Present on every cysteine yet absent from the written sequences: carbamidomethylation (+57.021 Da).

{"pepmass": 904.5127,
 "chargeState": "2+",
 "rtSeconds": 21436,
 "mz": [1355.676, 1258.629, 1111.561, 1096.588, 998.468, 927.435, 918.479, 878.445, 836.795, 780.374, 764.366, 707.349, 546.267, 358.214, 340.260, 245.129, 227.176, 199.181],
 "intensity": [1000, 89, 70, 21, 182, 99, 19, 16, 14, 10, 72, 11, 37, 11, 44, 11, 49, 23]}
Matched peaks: 1355.676 -> y10, 227.176 -> b2 +LL, 340.260 -> b3 +L, 199.181 -> a2
Putative peptide: LLLLVRQTEEYM(ox)RK
P(correct): 60%
Neutral mass: 1807.011 Da

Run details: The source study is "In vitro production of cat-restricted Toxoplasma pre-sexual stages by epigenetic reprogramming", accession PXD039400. The study covers Homo sapiens and Toxoplasma gondii RH. Experimental condition: strain: RH AP2XII-1 mAID / AP2XI-2 mAID; material: infected human foreskin fibroblast cells; genotype: AP2XII-1 and AP2XI-2 conditional double knockdown (auxin-inducible degron); treatment: indole-3-acetic acid (AP2 depletion); time: 48 h; medium: DMEM with 10% fetal bovine serum. The peptides come from proteins digested with trypsin. Measurements were performed with Q Exactive HF as the instrument.